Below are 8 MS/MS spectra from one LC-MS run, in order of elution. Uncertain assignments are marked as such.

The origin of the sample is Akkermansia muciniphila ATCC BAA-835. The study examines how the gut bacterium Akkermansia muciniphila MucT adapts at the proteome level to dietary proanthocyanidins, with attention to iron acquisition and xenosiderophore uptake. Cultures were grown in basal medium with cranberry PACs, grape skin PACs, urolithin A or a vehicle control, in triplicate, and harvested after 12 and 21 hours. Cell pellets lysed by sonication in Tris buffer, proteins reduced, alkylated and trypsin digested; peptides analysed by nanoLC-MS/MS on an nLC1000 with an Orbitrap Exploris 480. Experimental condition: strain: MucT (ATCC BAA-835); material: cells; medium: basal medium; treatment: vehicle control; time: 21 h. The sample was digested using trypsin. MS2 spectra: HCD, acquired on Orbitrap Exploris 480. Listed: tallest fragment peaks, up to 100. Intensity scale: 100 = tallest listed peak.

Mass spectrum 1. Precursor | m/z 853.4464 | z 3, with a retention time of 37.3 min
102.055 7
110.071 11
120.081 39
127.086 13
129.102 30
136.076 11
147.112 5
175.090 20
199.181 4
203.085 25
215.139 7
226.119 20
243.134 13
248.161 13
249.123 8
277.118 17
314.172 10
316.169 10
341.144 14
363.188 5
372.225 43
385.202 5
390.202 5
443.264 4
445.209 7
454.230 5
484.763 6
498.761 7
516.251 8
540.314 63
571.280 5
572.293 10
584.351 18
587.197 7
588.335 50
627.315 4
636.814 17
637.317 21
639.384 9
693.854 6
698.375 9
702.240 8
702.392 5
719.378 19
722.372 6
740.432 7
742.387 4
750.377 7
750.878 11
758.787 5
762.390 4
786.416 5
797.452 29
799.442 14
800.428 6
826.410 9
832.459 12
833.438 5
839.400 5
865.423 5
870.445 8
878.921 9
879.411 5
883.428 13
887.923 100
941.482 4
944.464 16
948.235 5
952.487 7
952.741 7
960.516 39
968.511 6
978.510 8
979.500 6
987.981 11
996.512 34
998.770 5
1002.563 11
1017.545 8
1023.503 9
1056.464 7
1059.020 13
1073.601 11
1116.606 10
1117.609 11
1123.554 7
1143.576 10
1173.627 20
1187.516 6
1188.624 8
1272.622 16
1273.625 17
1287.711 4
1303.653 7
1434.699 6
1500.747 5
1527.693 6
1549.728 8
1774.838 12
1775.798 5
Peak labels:
  147.112 y1 +K
  372.225 y3 +PQ
  443.264 y4 +A
  540.314 y5 +P
  639.384 y6 +V
  740.432 y7 +T
  797.452 y8 +G
  960.516 y9 +Y
  1116.606 y11 +GV
  1173.627 y12 +G
  571.280 b5
  826.410 b8 +SPA
  883.428 b9 +G
  996.512 b10 +I
  498.761 b10^2
  1143.576 b11 +F
  572.293 b11^2
  1272.622 b12 +E
  636.814 b12^2
  750.377 b15^2 +LGG
  129.102 y1-18
  865.423 b9-18
  978.510 b10-18
  102.055 a1
  968.511 a10
  226.119 int. PAG
  390.202 int. IFE
  120.081 F immonium
  136.076 Y immonium
  637.317 b12^2 M+1
  750.878 b15^2 M+1
  1117.609 y11 M+1
  1273.625 b12 M+1
Leading candidate: EGDLRSPAGIFELGGVYGTVPAPQK
Estimated confidence: 0.99
Molecular formula: C115H180N30O36
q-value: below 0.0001
Probable second peptide in the scan: AMLEAASLPQDMDDAGLLMPKDTK, charge 3, m/z 854.42; its peaks: b2 203.085, y2 248.161, b3 316.169, y3 363.188, b4 445.209, b5 516.251, y5 588.335, y6 719.378, y7 832.459, y9 1002.563, y10 1073.601, y11 1188.624, y12 1303.653, y13 1434.699, y14 1549.728, y16 1774.838

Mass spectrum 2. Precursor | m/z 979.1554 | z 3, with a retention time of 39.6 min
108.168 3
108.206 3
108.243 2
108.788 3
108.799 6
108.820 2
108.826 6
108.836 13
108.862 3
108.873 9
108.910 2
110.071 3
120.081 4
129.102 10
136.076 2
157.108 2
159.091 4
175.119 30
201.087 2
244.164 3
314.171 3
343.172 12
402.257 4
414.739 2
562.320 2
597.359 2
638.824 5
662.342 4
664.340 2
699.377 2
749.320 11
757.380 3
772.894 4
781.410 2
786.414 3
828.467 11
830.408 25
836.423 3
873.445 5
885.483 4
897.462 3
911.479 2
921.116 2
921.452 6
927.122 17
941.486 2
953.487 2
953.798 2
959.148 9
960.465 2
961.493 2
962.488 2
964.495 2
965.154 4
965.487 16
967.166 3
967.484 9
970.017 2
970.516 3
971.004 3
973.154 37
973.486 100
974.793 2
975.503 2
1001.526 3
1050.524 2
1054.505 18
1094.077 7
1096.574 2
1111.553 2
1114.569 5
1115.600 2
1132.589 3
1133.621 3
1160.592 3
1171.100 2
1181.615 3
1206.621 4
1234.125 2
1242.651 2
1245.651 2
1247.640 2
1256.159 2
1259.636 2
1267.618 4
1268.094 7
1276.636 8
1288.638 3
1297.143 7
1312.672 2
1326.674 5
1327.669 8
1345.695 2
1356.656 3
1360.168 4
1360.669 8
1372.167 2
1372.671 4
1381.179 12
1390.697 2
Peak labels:
  175.119 y1 +R
  402.257 y3 +AR
  828.467 y7
  414.739 y7^2
  1276.636 y10 +WFD
  638.824 y10^2
  1094.077 y19^2
  1297.143 y22^2 +YQD
  927.122 y24^3 +AD
  343.172 b3 +RAD
  749.320 b6 +YQD
  772.894 b14^2
  830.408 b15^2 +D
  1381.179 b24^2
  157.108 y1-18
  1288.638 y22-17^2
  1114.569 b9-17
  1372.167 b24-18^2
  973.154 parent-18^3
  973.486 parent-17^3
  120.081 F immonium
  136.076 Y immonium
  159.091 W immonium
  1372.671 b24-18^2 M+1
Leading candidate: RADYQDLIRGVAGEDWFDISPEARR
Estimated confidence: 0.90
Molecular formula: C128H195N39O41
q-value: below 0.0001
Probable second peptide in the scan: EAILVAIKAEDLDSLNDEIVSHGLSTGK, charge 3, m/z 979.85; its peaks: b2 201.087, b3 314.171, y6 562.320, b6 597.359, y7 699.377, y8 786.414, y9 885.483

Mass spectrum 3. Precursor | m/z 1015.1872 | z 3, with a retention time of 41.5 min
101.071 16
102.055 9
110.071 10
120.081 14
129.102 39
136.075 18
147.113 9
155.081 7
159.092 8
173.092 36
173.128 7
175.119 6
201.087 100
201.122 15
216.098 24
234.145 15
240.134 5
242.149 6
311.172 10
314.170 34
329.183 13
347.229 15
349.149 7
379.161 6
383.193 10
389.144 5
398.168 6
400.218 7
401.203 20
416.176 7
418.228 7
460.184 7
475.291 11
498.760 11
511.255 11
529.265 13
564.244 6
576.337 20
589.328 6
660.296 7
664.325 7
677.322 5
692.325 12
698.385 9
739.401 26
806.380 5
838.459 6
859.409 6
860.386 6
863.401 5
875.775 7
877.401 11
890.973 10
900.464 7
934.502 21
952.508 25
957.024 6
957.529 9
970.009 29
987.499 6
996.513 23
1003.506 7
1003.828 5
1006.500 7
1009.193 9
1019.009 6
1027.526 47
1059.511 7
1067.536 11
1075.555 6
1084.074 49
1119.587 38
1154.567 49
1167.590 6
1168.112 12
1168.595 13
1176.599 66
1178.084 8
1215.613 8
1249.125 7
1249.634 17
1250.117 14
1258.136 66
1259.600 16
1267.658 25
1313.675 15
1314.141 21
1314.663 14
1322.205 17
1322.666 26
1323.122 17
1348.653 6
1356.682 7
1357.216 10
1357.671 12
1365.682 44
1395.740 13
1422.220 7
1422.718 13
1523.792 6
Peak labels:
  147.113 y1 +K
  234.145 y2 +S
  347.229 y3 +L
  475.291 y4 +Q
  576.337 y5 +T
  739.401 y6 +Y
  838.459 y7 +V
  952.508 y8 +N
  1067.536 y9 +D
  1154.567 y10 +S
  1267.658 y11 +I
  1395.740 y12 +K
  698.385 y12^2
  1523.792 y13 +Q
  890.973 y16^2 +GSL
  934.502 y17^2 +S
  970.009 y18^2 +A
  1027.526 y19^2 +D
  1084.074 y20^2 +L
  1119.587 y21^2 +A
  1176.599 y22^2 +N
  1258.136 y23^2 +Y
  1365.682 y25^2 +SQ
  1422.220 y26^2 +L
  201.087 b2 +AE
  314.170 b3 +L
  401.203 b4 +S
  529.265 b5 +Q
  692.325 b6 +Y
  806.380 b7 +N
  877.401 b8 +A
  129.102 y1-18
  1249.634 y11-18
  1019.009 y19-17^2
  1075.555 y20-17^2
  1167.590 y22-18^2
  1249.125 y23-18^2
  1356.682 y25-18^2
  383.193 b4-18
  511.255 b5-18
  860.386 b8-17
  173.092 a2
  664.325 a6
  173.128 int. LS-28
  201.122 int. LS
  216.098 int. SQ
  242.149 int. LQ
  311.172 int. LSQ-18
  329.183 int. LSQ
  349.149 int. YNA
  379.161 int. SQY
  416.176 int. SDNV
  101.071 Q immonium
  102.055 E immonium
  136.075 Y immonium
  1422.718 y26^2 M+1
Leading candidate: AELSQYNALDASGSLQKISDNVYTQLSK
Estimated confidence: 0.90
Molecular formula: C131H211N35O48
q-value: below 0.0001

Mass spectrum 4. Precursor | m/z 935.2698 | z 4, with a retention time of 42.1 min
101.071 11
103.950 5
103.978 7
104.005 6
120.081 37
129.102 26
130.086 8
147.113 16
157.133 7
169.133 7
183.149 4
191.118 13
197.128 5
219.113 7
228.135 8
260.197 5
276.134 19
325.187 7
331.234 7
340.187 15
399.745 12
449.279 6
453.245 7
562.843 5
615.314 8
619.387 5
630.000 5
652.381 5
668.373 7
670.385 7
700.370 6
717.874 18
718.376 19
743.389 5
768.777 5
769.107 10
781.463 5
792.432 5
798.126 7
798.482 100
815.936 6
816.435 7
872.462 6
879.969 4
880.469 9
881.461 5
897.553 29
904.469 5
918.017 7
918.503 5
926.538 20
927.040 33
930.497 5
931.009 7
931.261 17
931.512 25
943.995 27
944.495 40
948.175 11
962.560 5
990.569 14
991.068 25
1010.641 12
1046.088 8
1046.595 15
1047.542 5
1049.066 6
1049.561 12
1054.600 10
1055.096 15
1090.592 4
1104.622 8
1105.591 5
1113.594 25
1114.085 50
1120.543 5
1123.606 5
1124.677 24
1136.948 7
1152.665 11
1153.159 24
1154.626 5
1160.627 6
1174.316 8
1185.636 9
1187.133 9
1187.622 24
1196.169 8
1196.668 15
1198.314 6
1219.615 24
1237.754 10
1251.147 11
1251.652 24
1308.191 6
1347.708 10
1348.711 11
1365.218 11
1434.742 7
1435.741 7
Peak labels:
  147.113 y1 +K
  260.197 y2 +L
  331.234 y3 +A
  798.482 y7
  399.745 y7^2
  897.553 y8 +V
  449.279 y8^2
  1010.641 y9 +L
  1124.677 y10 +N
  562.843 y10^2
  1237.754 y11 +L
  619.387 y11^2
  926.538 y16^2
  990.569 y18^2 +GA
  1054.600 y19^2 +Q
  1152.665 y21^2 +PV
  768.777 y21^3
  1196.169 y22^2 +S
  219.113 b2 +AF
  276.134 b3 +G
  904.469 b8
  1120.543 b10 +ES
  1219.615 b11 +V
  1347.708 b12 +K
  1434.742 b13 +S
  717.874 b13^2
  815.936 b15^2 +PV
  879.969 b16^2 +Q
  943.995 b18^2 +GA
  1049.066 b20^2 +PL
  1113.594 b21^2 +E
  1251.147 b23^2 +FQ
  129.102 y1-18
  130.086 y1-17
  781.463 y7-17
  918.017 y16-17^2
  1046.088 y19-17^2
  191.118 a2
  931.009 parent-17^4
  169.133 int. PV-28
  197.128 int. PV
  228.135 int. VQ
  325.187 int. PVQ
  340.187 int. PLE
  453.245 int. PVQGA
  615.314 int. PLEFQ
  652.381 int. PVRDAL
  101.071 Q immonium
  120.081 F immonium
  718.376 b13^2 M+1
  769.107 y21^3 M+1
  816.435 b15^2 M+1
  880.469 b16^2 M+1
  927.040 y16^2 M+1
  931.261 parent-17^4 M+1
  931.512 parent-17^4 M+2
  944.495 b18^2 M+1
  991.068 y18^2 M+1
  1046.595 y19-17^2 M+1
  1049.561 b20^2 M+1
  1055.096 y19^2 M+1
  1153.159 y21^2 M+1
  1196.668 y22^2 M+1
  1251.652 b23^2 M+1
  1348.711 b12 M+1
  1435.741 b13 M+1
Leading candidate: AFGMEVLRESVKSPVQGAPLEFQLNLVPVRDALK
Estimated confidence: 0.99
Molecular formula: C169H277N45O48S
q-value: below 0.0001

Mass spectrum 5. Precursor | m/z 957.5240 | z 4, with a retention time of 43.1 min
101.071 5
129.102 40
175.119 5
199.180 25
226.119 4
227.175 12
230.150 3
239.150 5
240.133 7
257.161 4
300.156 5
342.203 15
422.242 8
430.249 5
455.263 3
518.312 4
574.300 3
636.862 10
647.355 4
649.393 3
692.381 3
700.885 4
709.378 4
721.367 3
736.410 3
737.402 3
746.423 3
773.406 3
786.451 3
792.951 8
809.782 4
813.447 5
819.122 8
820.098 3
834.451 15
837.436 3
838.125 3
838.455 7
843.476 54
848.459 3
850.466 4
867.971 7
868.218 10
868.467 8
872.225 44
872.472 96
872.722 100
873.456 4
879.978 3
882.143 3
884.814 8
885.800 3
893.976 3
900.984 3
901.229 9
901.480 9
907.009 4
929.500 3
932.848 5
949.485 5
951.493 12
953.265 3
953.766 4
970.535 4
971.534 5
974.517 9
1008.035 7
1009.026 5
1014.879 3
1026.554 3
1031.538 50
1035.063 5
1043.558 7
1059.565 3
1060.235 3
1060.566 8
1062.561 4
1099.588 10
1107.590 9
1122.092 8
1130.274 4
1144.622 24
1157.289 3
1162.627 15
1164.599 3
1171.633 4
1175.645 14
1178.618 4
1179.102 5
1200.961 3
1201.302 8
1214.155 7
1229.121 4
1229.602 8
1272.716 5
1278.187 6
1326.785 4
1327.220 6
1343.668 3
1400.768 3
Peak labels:
  175.119 y1 +R
  518.312 y4 +VIM
  647.355 y5 +E
  746.423 y6 +V
  843.476 y7 +P
  422.242 y7^2
  974.517 y8 +M
  1031.538 y9 +G
  1144.622 y10 +I
  736.410 y13^2 +AQK
  792.951 y14^2 +L
  850.466 y15^2 +D
  907.009 y16^2 +L
  1035.063 y18^2 +QQ
  1099.588 y19^2 +E
  884.814 y23^3
  971.534 y25^3 +FL
  1060.235 y27^3 +HE
  1130.274 y29^3 +PL
  1162.627 y30^3 +P
  872.225 y30^4
  1200.961 y31^3 +D
  900.984 y31^4
  227.175 b2 +LL
  342.203 b3 +D
  649.393 b6 +PPL
  786.451 b7 +H
  1062.561 b9 +EF
  1175.645 b10 +L
  1400.768 b12 +PQ
  700.885 b12^2
  879.978 b15^2 +TKE
  1008.035 b17^2 +QQ
  1122.092 b19^2 +LD
  1214.155 b21^2 +LA
  1278.187 b22^2 +Q
  932.848 b24^3 +KI
  1026.554 y18-17^2
  199.180 a2
  953.265 parent-17^4
  226.119 int. PQ
  230.150 int. TK
  257.161 int. QK
  300.156 int. DLA
  430.249 int. KIGM
  455.263 int. PQTK
  574.300 int. PPLHE
  721.367 int. PPLHEF
  737.402 int. PLHEFL
  101.071 Q immonium
  872.472 y30^4 M+1
  872.722 y30^4 M+2
  901.229 y31^4 M+1
  901.480 y31^4 M+2
  1060.566 y27^3 M+1
  1201.302 y31^3 M+1
Leading candidate: LLDPPLHEFLPQTKEQQLDLAQKIGMPVEVIMR
Estimated confidence: 0.99
Molecular formula: C173H284N44O49S2
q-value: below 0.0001

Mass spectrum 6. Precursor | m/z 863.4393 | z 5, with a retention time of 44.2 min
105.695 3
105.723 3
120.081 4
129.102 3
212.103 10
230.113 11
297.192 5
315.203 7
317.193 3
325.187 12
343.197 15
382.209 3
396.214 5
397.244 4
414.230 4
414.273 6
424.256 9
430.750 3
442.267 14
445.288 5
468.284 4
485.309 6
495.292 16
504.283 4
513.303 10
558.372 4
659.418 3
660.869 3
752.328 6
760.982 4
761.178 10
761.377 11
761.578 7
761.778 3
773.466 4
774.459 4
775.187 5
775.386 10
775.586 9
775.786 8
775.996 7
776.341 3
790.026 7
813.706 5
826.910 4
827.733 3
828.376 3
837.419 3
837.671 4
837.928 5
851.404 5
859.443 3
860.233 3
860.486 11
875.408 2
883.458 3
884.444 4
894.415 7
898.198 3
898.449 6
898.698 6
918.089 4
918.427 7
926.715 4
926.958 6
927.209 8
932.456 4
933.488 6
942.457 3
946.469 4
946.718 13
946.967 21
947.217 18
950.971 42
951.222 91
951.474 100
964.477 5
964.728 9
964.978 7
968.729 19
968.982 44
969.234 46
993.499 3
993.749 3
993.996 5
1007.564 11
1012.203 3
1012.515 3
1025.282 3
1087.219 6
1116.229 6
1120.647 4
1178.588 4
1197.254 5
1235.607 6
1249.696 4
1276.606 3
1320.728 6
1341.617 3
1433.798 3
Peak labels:
  317.193 y3 +AAR
  445.288 y4 +K
  558.372 y5 +I
  659.418 y6 +T
  773.466 y7 +N
  860.486 y8 +S
  430.750 y8^2
  1007.564 y9 +F
  504.283 y9^2
  1120.647 y10 +L
  1249.696 y11 +E
  1320.728 y12 +A
  660.869 y12^2
  1433.798 y13 +I
  1087.219 y29^3
  1116.229 y30^3 +S
  1197.254 y32^3 +GW
  230.113 b3 +AGT
  343.197 b4 +L
  442.267 b5 +V
  513.303 b6 +A
  212.103 b3-18
  325.187 b4-18
  424.256 b5-18
  495.292 b6-18
  315.203 a4
  414.273 a5
  485.309 a6
  382.209 int. VAPN
  120.081 F immonium
Leading candidate: AGTLVAPNGWSPEHGPREDGVMHDQQLIAELFSNTIKAAR
Estimated confidence: 0.45
Lower-ranked matches: AGTLVAPNGWSPEHGPREDGVMHDQQIIAELFSNTIKAAR 0.45
These differ only by I and L, which have the same mass.

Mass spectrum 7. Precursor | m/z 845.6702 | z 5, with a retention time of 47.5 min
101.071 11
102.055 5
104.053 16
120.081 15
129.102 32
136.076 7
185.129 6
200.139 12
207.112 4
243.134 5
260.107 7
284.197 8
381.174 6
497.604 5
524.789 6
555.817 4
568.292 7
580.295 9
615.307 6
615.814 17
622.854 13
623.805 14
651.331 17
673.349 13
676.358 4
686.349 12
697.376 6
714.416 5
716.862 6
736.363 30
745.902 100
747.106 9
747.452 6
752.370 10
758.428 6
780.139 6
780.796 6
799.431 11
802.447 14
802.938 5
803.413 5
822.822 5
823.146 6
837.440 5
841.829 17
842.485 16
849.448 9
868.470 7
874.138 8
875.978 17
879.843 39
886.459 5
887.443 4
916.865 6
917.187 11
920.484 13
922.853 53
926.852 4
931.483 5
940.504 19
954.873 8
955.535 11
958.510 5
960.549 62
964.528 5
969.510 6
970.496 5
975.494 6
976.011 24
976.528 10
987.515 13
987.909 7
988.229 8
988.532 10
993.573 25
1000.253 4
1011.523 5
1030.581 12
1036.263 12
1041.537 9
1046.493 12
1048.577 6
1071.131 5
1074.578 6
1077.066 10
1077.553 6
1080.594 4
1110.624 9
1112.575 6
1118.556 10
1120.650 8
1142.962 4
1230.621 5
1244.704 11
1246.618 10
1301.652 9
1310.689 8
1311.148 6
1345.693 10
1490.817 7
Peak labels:
  736.363 y6
  849.448 y7 +L
  920.484 y8 +A
  1048.577 y9 +K
  524.789 y9^2
  1244.704 y11 +PV
  622.854 y11^2
  758.428 y14^2 +GIT
  747.106 y20^3
  780.139 y21^3 +V
  822.822 y22^3 +Q
  841.829 y23^3 +G
  879.843 y24^3 +N
  922.853 y25^3 +E
  960.549 y26^3 +L
  993.573 y27^3 +V
  1036.263 y28^3 +Q
  200.139 b2 +AK
  686.349 b7
  799.431 b8 +I
  886.459 b9 +S
  987.515 b10 +T
  1118.556 b11 +M
  1246.618 b12 +Q
  623.805 b12^2
  1345.693 b13 +V
  673.349 b13^2
  1490.817 b28^2
  1030.581 y9-18
  969.510 b10-18
  970.496 b10-17
  243.134 int. LE
  260.107 int. MQ
  101.071 Q immonium
  102.055 E immonium
  104.053 M immonium
  136.076 Y immonium
Leading candidate: AKTGAEQISTMQVLENGQVVLIRLEGITPVKALPYETAR
Estimated confidence: 0.99
Molecular formula: C186H315N51O58S
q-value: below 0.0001
Probable second peptide in the scan: LAVMGGFSPADLAAMAEFIPPADPKREEPINK, charge 4, m/z 846.43; its peaks: b2 185.129, b3 284.197, b11 1046.493, y9 1110.624, b13 1230.621, b14 1301.652

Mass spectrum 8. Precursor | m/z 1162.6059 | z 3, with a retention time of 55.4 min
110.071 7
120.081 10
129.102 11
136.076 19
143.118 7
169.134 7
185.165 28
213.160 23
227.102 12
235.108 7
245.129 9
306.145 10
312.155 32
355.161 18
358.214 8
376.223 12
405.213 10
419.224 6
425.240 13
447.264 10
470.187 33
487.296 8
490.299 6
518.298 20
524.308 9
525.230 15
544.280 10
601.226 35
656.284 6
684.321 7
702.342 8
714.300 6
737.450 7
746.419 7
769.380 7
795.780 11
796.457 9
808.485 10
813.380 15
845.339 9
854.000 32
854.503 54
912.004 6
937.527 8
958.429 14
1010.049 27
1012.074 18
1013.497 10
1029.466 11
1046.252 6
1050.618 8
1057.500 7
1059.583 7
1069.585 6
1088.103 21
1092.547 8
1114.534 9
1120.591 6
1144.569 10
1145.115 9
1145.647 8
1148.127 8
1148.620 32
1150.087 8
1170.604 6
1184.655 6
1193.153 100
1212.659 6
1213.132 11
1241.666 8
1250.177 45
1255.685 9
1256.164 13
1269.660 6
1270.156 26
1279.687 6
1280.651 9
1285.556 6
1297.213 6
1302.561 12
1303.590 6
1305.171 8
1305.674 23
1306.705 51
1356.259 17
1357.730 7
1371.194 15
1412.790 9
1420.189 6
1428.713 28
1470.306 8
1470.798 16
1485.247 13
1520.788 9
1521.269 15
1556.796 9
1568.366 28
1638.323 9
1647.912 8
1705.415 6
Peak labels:
  854.000 y15^2
  1148.127 y21^2
  1212.659 y22^2 +E
  1269.660 y23^2 +N
  1305.171 y24^2 +A
  213.160 b2 +IV
  376.223 b3 +Y
  447.264 b4 +A
  518.298 b5 +A
  746.419 b7 +ID
  796.457 y14-18^2
  358.214 b3-18
  185.165 a2
  490.299 a5
  136.076 Y immonium
  854.503 y15^2 M+1
  1305.674 y24^2 M+1
Leading candidate: IVYAAIDMANEGTDSIDPLEVITRAIENAKPR
Estimated confidence: 0.90
Molecular formula: C151H249N41O51S
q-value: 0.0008